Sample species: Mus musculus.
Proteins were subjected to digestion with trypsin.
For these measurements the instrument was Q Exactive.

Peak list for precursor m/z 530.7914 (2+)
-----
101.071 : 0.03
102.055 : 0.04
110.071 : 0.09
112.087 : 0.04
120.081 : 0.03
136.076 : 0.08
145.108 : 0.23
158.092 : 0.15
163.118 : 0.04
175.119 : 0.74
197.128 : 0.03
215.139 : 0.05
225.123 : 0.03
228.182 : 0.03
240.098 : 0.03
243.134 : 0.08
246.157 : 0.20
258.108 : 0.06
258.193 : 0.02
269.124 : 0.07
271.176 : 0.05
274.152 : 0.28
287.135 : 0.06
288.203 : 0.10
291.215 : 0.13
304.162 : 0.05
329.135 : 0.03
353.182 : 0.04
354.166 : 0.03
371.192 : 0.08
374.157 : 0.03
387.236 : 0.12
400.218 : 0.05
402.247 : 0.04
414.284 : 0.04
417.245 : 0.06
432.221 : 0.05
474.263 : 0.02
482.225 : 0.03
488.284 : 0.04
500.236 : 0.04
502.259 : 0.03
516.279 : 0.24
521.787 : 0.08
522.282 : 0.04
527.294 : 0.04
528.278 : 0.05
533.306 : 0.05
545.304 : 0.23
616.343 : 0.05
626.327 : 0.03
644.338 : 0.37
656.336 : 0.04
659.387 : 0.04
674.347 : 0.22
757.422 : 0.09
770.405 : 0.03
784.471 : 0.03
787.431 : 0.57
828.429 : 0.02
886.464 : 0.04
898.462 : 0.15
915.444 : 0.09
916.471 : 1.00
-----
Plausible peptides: {"(itraq4)-ELEQLER": "99%"}
Modifications: an iTRAQ 4-plex tag on the N-terminus; Calculated mass: 1059.5682 Da
Interpreted peaks:
  101.071 imm Q
  102.055 imm E
  112.087 imm R-NH3
  145.108 intact tag
  158.092 y1-NH3
  175.119 y1
  215.139 LE-CO internal
  225.123 LE-H2O internal
  240.098 EQ-H2O internal
  243.134 LE internal
  246.157 a1
  258.108 EQ internal
  274.152 b1
  287.135 y2-NH3
  304.162 y2
  353.182 LEQ-H2O internal
  371.192 LEQ internal
  387.236 b2
  400.218 y3-NH3
  417.245 y3
  488.284 a3
  500.236 EQLE internal
  516.279 b3
  521.787 precursor-H2O++
  522.282 precursor-NH3++
  527.294 y4-H2O
  528.278 y4-NH3
  545.304 y4
  616.343 a4
  626.327 b4-H2O
  644.338 b4
  656.336 y5-H2O
  674.347 y5
  757.422 b5
  770.405 y6-NH3
  787.431 y6
  886.464 b6